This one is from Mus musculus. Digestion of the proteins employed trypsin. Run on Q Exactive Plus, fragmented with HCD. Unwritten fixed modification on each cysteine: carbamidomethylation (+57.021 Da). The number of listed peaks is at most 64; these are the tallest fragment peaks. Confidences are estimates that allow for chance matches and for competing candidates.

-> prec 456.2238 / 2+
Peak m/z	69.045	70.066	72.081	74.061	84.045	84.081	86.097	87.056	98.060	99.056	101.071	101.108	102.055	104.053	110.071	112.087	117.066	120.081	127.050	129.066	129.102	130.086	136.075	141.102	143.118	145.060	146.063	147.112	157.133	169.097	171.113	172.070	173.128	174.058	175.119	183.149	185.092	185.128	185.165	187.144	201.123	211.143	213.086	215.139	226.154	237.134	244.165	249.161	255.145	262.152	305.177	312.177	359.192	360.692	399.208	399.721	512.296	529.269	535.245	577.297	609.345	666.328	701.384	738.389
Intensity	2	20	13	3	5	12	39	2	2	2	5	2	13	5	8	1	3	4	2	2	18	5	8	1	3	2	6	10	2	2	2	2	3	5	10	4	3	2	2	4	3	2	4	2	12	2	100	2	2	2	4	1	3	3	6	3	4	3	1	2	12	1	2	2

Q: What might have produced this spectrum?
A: [+42.0106]-MEPLSHR
Confidence: 99%
Other possibilities: none in contention

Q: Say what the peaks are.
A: imm(L/I) (86.097), imm(P) (70.066), imm(E) (102.055), y5 (609.345), y1 (175.119), imm(H) (110.071), a1 (146.063), y3 (399.208), imm(E-H2O) (84.045), imm(M) (104.053), b1 (174.058), y4 (512.296), y5++ (305.177), y6-H2O++ (360.692), y6 (738.389), y2 (312.177), imm(R-NH3) (112.087)

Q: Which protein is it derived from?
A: Active breakpoint cluster region-related protein (Abr, Q5SSL4), residues 1 to 7.

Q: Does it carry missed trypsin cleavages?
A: Missed sites: 0.